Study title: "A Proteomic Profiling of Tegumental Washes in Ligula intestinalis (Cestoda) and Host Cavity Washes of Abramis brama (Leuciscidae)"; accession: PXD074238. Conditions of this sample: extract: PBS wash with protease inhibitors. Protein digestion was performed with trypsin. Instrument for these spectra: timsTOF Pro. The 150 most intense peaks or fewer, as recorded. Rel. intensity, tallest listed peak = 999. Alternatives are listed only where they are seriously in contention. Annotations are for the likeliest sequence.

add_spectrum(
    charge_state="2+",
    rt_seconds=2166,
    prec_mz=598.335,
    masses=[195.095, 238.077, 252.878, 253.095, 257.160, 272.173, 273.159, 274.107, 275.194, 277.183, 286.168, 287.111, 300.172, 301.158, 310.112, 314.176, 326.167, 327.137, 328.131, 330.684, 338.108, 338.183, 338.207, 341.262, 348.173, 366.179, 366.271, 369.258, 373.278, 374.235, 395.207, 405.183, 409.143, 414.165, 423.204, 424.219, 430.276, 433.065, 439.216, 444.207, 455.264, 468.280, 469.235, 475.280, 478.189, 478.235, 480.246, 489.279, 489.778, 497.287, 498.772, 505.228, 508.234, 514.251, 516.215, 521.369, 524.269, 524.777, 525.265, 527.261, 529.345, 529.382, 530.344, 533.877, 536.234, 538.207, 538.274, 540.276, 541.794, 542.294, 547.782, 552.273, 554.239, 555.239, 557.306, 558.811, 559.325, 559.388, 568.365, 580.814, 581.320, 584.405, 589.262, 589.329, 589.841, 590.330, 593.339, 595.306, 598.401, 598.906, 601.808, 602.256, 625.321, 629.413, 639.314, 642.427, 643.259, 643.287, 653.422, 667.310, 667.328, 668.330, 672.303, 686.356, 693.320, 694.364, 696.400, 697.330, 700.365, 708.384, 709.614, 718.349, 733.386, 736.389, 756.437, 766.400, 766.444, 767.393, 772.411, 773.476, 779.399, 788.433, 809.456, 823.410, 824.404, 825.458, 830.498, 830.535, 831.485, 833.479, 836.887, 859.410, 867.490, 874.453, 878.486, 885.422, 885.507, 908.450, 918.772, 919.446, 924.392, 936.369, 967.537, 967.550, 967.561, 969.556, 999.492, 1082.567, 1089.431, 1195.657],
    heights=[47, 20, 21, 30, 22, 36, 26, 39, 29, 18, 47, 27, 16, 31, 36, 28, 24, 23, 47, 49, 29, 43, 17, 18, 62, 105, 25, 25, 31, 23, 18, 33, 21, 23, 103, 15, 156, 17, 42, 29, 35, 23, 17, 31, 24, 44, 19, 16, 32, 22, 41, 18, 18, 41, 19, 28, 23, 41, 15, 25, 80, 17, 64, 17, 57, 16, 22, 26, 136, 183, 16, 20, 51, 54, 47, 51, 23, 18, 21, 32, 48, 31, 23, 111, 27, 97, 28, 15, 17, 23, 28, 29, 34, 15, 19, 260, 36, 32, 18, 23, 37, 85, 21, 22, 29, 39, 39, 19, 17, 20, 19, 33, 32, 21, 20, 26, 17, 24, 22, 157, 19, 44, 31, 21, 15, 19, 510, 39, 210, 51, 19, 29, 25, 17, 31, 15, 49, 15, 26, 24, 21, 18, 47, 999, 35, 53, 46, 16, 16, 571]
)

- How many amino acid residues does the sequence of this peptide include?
  11 amino acid residues.

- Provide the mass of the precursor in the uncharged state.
  1194.655 Da, from (m/z − 1.00728) × 2.

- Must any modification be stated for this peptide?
  Modifications to report: none.

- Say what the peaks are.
  y4 430.276
y5 +V 529.345
y6 +I 642.427
y7 +M 773.476
y8 +G 830.498
y9 +H 967.550
y10 +D 1082.567
y10(2+) 541.794
b3 +LDH 366.179
b4 +G 423.204
b5 +M 554.239
b6 +I 667.328
b7 +V 766.400
b8 +G 823.410
y2-NH3 257.160
y7-NH3 756.437
b3-H2O 348.173
b4-H2O 405.183
b5-H2O 536.234
a3 338.183
a4 395.207
precursor-H2O(2+) 589.329
int(DH) 253.095
int(HGMI) 439.216
y10(2+) iso1 542.294

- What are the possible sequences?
  1. LDHGMIVGVVR [0.99]

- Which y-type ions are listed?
  y4, y5, y6, y7, y8, y9 and y10.

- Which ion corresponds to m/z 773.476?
  What appears at m/z 773.476 is y7, namely the last 7 residues (MIVGVVR), charge 1+.